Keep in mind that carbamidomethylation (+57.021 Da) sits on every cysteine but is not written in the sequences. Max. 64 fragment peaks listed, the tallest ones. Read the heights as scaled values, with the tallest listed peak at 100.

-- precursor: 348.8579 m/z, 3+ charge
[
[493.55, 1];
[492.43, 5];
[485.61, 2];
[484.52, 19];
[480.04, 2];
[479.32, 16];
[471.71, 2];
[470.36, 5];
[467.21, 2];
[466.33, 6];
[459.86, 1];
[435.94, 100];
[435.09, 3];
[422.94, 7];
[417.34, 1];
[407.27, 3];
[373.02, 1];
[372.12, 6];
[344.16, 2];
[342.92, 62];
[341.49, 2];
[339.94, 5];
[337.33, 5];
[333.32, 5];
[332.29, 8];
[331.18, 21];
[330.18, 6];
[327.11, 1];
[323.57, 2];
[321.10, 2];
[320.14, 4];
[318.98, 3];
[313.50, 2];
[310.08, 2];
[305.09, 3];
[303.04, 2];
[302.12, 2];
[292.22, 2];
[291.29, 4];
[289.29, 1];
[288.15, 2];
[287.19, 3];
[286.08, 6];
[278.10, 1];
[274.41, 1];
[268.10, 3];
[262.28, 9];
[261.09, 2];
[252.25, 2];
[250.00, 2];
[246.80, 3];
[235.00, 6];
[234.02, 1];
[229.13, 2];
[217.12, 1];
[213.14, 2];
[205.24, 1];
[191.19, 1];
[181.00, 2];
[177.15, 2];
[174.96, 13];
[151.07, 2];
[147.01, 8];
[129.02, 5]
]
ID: (ac)-IVELSEANK (tentative, 45%) or TVEHPFSVK isolated at M+1 (doubtful, 5%)
The fragments do not clearly separate these candidates.
Ions assigned, assuming the first: y(1)+ 147.01, y(6)++ 331.18, precursor-H2O+++ 342.92, b(4)-H2O+ 479.32

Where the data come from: The material is from Mus musculus. EVs isolated from conditioned EV-depleted medium by sequential ultracentrifugation; 17 µg protein digested in solution, StageTip desalted; nano-RP LC (Ultimate 3000) coupled to LTQ Orbitrap Elite, LC-MS/MS. Experimental condition: strain: 4T1; material: extracellular vesicles; treatment: vehicle (cremophor); time: 72 h; medium: EV-depleted medium with 5% FBS. The measurements were made on LTQ Orbitrap Elite. Fragment masses are of low resolution, good to about 0.5 m/z.